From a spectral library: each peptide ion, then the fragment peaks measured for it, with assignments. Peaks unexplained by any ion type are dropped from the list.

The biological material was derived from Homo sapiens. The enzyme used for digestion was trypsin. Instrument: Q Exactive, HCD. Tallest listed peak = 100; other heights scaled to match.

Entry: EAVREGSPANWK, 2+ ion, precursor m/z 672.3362
112.086|3.8 = Imm-R-NH3 / 129.102|22.2 = y1-H2O+ / 130.086|19.9 = y1-NH3+ / 141.102|3.1 = internal PA-CO
147.112|32.4 = y1+ / 159.091|100.0 = Imm-W / 169.097|5.2 = internal PA / 173.091|7.2 = a2+
183.076|3.0 = b2-H2O+ / 185.092|3.6 = internal SP / 201.086|8.7 = b2+ / 282.144|3.4 = b3-H2O+
316.165|6.8 = y2-NH3+ / 333.191|28.0 = y2+ / 370.174|3.2 = internal SPAN / 430.207|4.4 = y3-NH3+
439.229|3.2 = b4-NH3+ / 447.232|6.9 = y3+ / 456.258|6.3 = b4+ / 506.246|2.6 = b10++
585.295|3.9 = b5+ / 598.298|3.0 = y5-NH3+ / 615.322|7.9 = y5+ / 624.304|2.5 = b6-H2O+
642.319|4.8 = b6+ / 663.337|14.6 = precursor-H2O++ / 663.831|18.4 = precursor-NH3++ / 684.334|3.9 = y6-H2O+
701.357|10.0 = a7+ / 711.339|12.9 = b7-H2O+ / 729.352|23.8 = b7+ / 869.448|22.2 = a9+
897.441|23.9 = b9+ / 983.484|15.2 = a10+ / 993.472|5.9 = b10-H2O+ / 994.453|3.6 = b10-NH3+
1011.481|58.4 = b10+ / 1169.566|14.3 = a11+ / 1197.564|8.0 = b11+
Est. probability: 99%

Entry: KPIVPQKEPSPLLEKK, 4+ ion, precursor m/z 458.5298
129.102|100.0 = y1-H2O+ / 130.086|8.8 = y1-NH3+ / 138.108|6.7 = y2++ / 147.112|15.6 = y1+
157.097|6.1 = internal PS-CO / 185.092|7.1 = internal PS / 199.181|11.8 = internal LL-CO / 211.144|23.4 = b4-NH3++
226.119|15.5 = internal PQ / 226.154|6.8 = b2+ / 227.176|12.0 = internal LL / 275.207|22.9 = y2+
310.212|9.0 = internal PIV / 321.228|6.6 = b3-H2O+ / 339.239|10.2 = b3+ / 354.212|6.9 = internal PQK
364.239|17.1 = y6++ / 386.236|10.4 = y3-H2O+ / 404.249|11.4 = y3+ / 438.307|33.4 = b4+
453.273|4.7 = internal PLLE / 454.274|57.8 = precursor-NH3++++ / 454.526|60.5 = precursor-NH3++++ isotope / 456.280|8.4 = y8++
460.780|11.3 = b8++ / 517.334|37.8 = y4+ / 543.816|23.5 = b10-H2O++ / 552.823|42.2 = b10++
568.340|18.0 = y15+++ / 584.852|6.0 = y10++ / 630.420|9.4 = y5+ / 657.893|6.7 = b12++
658.393|8.1 = b12++ isotope / 663.423|5.6 = b6+ / 667.344|12.1 = internal PQKEPS / 697.408|9.8 = y12++
727.480|12.6 = y6+ / 911.552|6.4 = y8+
Est. probability: 99%